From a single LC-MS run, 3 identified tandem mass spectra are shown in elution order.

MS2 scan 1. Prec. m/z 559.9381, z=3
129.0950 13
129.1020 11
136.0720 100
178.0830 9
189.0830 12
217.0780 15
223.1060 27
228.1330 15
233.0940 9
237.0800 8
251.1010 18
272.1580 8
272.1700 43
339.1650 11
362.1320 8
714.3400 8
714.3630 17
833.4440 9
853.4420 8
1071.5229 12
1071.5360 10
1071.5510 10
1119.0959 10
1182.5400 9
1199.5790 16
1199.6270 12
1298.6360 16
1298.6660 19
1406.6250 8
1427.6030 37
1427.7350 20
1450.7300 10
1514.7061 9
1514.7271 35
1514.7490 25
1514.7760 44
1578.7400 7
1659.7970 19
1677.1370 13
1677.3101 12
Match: YSEVQFADKM[Oxidation]GKAST
How sure: high
Precursor mass error: +12.4 ppm | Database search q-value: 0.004
Annotation: 136.0720: a1, 189.0830: y2-18, 223.1060: a2, 233.0940: b2-18, 251.1010: b2, 362.1320: b3-18, 714.3400: y13^2, 853.4420: y8, 1071.5229: y10, 1182.5400: y11-17, 1199.5790: y11, 1298.6360: y12, 1427.7350: y13, 1450.7300: y14-64, 1514.7061: y14

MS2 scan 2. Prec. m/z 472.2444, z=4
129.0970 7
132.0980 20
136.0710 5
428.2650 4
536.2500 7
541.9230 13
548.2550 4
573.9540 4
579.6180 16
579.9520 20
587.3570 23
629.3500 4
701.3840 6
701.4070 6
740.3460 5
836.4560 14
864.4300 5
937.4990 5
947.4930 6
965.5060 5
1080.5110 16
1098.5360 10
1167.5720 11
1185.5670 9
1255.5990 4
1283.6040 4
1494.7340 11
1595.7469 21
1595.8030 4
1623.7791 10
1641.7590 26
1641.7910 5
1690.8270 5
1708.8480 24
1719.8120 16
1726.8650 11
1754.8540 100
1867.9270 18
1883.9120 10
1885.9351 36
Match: ETKGRFYTDSNGREIL
How sure: high
Precursor mass error: +8.2 ppm | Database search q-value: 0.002
Annotation: 132.0980: y1, 587.3570: y5, 701.3840: y6, 864.4300: b7-18, 965.5060: b8-18, 1080.5110: b9-18, 1098.5360: b9, 1167.5720: y10, 1185.5670: b10, 1494.7340: b13-18, 1623.7791: b14-18, 1641.7590: b14, 1726.8650: a15, 1754.8540: b15, 1885.9351: precursor

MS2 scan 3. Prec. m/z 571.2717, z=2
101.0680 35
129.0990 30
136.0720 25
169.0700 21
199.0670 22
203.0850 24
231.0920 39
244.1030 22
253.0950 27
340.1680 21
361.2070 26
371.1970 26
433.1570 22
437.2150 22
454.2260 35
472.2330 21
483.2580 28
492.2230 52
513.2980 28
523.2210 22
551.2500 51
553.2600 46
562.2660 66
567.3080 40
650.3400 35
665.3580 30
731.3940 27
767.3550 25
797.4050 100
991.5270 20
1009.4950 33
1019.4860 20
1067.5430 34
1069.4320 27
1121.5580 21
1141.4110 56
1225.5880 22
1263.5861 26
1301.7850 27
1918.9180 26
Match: DTQFVRFDN
How sure: high
Precursor mass error: +7.8 ppm | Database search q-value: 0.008
Annotation: 199.0670: b2-18, 454.2260: y7-18^2, 492.2230: b4, 551.2500: y4, 562.2660: precursor-18^2, 650.3400: y5, 797.4050: y6, 1009.4950: b8

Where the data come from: The sample was obtained from Homo sapiens. Sample conditions: run type: fraction series; strain: IHW09061; material: HLA-homozygous B lymphoblastoid cells; medium: RPMI with 15% fetal bovine serum and sodium pyruvate; extract: HLA-DQ-bound peptides (SPVL3 antibody affinity eluate); fraction: RP-HPLC fraction 19. Take into account that no protease digestion was applied to these peptides. Spectra were acquired on TripleTOF 5600.